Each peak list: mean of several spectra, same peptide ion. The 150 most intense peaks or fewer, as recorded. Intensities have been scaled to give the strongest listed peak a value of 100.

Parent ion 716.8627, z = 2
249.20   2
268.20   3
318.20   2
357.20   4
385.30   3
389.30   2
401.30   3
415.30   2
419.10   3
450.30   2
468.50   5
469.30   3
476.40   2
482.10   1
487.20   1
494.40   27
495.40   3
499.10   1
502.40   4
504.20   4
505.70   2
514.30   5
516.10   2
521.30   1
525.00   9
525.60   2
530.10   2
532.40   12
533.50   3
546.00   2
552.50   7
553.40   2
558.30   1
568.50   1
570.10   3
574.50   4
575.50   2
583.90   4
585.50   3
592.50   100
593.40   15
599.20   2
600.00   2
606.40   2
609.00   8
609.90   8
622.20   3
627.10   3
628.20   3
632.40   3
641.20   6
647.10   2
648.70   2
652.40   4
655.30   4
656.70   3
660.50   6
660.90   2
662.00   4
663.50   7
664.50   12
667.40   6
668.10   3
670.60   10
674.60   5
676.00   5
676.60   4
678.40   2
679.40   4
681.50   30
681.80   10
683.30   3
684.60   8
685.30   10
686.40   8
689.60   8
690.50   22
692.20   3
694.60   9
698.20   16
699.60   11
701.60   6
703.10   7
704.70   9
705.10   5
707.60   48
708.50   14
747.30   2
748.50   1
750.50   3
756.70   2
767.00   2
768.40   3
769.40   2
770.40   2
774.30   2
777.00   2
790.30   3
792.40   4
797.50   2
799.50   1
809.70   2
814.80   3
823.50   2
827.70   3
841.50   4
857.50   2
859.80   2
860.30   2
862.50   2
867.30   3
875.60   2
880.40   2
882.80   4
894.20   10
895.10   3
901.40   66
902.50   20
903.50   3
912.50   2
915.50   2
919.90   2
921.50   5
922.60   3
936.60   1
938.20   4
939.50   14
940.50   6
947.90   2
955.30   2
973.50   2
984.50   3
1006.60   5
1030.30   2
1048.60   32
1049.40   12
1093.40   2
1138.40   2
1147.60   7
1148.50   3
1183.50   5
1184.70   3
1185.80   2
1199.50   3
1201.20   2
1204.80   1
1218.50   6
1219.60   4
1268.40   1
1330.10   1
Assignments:
494.40: y4
901.40: y7 +PYF
1048.60: y8 +M(+15.99)
525.00: y8^2+
1147.60: y9 +V
609.90: y10^2+ +A
385.30: b4
532.40: b5 +M(+15.99)
792.40: b7 +PY
939.50: b8 +F
268.20: b3-H2O
514.30: b5-H2O
921.50: b8-H2O
707.60: p-H2O^2+
495.40: y4 isotope
533.50: b5 isotope
902.50: y7 isotope
922.60: b8-H2O isotope
940.50: b8 isotope
1049.40: y8 isotope
1148.50: y9 isotope
Likeliest peptide: ITAVM(+15.99)PYFPYSK
Estimated confidence: 99%
Also possible: none
Elemental formula: C69H101N13O18S
Calculated mass: 1431.7108 Da
Explained intensity: 32%
Cleavages seen: 6 of 11
Taxon: Schizosaccharomyces pombe
Residues whose order the peaks leave open: I1-T2, P6-Y7, P9-K12

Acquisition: The sample material stems from Schizosaccharomyces pombe. Note that fragmentation was by CID. Fragment masses are of low resolution, good to about 0.5 m/z.